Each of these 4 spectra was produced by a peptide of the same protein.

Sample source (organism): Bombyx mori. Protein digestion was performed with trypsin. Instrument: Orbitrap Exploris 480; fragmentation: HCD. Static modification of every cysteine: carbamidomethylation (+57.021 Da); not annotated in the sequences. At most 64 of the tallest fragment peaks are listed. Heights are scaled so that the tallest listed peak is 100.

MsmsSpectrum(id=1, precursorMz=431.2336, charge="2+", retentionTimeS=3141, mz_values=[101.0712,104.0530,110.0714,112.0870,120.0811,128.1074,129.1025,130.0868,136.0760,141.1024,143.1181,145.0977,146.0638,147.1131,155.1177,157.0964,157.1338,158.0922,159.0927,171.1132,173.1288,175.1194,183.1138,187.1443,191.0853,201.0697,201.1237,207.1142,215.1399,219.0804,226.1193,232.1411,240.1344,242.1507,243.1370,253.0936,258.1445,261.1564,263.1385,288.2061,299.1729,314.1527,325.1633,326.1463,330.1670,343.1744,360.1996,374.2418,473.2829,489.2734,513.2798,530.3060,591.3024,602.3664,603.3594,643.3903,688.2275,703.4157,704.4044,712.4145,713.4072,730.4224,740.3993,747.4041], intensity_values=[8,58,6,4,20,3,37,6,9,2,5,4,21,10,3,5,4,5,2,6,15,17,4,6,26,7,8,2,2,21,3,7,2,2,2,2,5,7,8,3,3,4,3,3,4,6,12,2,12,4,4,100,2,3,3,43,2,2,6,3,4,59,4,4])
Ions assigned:
- 175.1194: y1 +R
- 232.1411: y2 +G
- 360.1996: y3 +Q
- 473.2829: y4 +L
- 530.3060: y5 +G
- 643.3903: y6 +I
- 730.4224: y7 +S
- 219.0804: b2 +MS
- 158.0922: y1-17
- 343.1744: y3-17
- 513.2798: y5-17
- 712.4145: y7-18
- 201.0697: b2-18
- 314.1527: b3-18
- 191.0853: a2
- 143.1181: int. IG-28
- 171.1132: int. IG
- 173.1288: int. SI-28
- 183.1138: int. SI-18
- 201.1237: int. SI
- 240.1344: int. SIG-18
- 242.1507: int. LQ
- 258.1445: int. SIG
- 299.1729: int. GLQ
- 101.0712: immonium Q
- 104.0530: immonium M
- 112.0870: immonium R-17
Possible identities:
1. MSIGLQGR, almost certain, 99%

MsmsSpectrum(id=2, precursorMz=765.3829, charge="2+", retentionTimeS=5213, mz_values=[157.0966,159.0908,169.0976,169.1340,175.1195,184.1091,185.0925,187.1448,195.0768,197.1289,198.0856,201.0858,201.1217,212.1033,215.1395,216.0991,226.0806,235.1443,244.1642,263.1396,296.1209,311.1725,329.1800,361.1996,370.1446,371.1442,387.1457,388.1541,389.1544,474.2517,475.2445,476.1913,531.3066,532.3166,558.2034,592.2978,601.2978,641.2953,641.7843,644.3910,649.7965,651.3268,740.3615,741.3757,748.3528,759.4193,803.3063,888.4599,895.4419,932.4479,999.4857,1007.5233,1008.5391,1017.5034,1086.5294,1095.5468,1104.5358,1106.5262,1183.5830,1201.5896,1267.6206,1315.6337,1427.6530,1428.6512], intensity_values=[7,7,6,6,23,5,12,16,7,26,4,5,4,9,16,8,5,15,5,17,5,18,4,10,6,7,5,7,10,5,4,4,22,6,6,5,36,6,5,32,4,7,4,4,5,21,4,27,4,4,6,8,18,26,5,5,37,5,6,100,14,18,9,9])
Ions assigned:
- 175.1195: y1 +R
- 361.1996: y2 +W
- 531.3066: y4 +GL
- 644.3910: y5 +L
- 759.4193: y6 +D
- 888.4599: y7 +E
- 1017.5034: y8 +E
- 1104.5358: y9 +S
- 1201.5896: y10 +P
- 601.2978: y10(2+)
- 1315.6337: y11 +N
- 215.1395: b2 +LT
- 329.1800: b3 +N
- 999.4857: y8-18
- 1086.5294: y9-18
- 1183.5830: y10-18
- 592.2978: y10-18(2+)
- 197.1289: b2-18
- 311.1725: b3-18
- 187.1448: a2
- 157.0966: int. PS-28
- 184.1091: int. NP-28
- 185.0925: int. PS
- 212.1033: int. NP
- 216.0991: int. TN
- 558.2034: int. PSEED
- 159.0908: immonium W
Possible identities:
1. LTNPSEEDLGLWR, almost certain, 99%

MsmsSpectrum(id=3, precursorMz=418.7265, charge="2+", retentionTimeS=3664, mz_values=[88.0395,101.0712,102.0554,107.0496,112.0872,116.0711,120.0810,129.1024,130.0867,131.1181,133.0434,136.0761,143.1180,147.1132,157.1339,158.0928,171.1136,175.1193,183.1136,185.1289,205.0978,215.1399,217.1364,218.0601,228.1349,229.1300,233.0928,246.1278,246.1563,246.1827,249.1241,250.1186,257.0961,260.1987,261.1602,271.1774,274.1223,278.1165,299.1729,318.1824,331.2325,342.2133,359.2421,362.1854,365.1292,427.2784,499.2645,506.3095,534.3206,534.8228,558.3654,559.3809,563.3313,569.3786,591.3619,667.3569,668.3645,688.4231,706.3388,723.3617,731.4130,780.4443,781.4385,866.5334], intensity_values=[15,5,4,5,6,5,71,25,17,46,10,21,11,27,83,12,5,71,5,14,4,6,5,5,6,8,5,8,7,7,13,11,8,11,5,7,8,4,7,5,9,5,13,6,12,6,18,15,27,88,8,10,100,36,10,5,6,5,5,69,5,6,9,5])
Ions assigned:
- 175.1193: y1 +R
- 246.1563: y2 +A
- 359.2421: y3 +L
- 506.3095: y4 +F
- 563.3313: y5 +G
- 723.3617: y6 +C
- 362.1854: y6(2+)
- 274.1223: b2 +LC
- 158.0928: y1-17
- 229.1300: y2-17
- 342.2133: y3-17
- 706.3388: y6-17
- 246.1278: a2
- 318.1824: int. GFL
- 365.1292: int. CGF
- 112.0872: immonium R-17
- 120.0810: immonium F
- 133.0434: immonium C(cam)
Possible identities:
1. LCGFLAR, almost certain, 99%

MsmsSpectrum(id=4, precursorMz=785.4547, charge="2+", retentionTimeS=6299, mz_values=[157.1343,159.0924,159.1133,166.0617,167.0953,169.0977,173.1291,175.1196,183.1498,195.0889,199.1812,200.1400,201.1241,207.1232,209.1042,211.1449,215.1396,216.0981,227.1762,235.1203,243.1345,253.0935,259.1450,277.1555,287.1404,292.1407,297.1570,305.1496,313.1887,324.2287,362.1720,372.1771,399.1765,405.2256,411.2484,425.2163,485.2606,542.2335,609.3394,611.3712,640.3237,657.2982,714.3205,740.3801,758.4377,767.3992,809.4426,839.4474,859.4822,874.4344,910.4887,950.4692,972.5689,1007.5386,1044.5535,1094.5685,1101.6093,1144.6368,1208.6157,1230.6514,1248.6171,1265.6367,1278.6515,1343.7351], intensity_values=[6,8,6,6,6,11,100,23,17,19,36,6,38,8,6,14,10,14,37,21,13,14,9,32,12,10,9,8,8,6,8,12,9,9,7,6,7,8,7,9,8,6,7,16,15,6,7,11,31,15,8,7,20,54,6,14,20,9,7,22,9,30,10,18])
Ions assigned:
- 175.1196: y1 +R
- 411.2484: y3 +HV
- 611.3712: y5 +TV
- 758.4377: y6 +F
- 859.4822: y7 +T
- 972.5689: y8 +L
- 1101.6093: y9 +E
- 1230.6514: y10 +E
- 1343.7351: y11 +L
- 227.1762: b2 +IL
- 199.1812: a2
- 372.1771: int. LEE
- 485.2606: int. LLEE
Possible identities:
1. ILLEELTFTVHVR, almost certain, 99%

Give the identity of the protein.
Ig-like domain-containing protein (A0A8R2LWB6).

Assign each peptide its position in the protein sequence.
LCGFLAR (87-93), MSIGLQGR (186-193), ILLEELTFTVHVR (194-206), LTNPSEEDLGLWR (282-294).

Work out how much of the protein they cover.
7% (41 of 590 residues).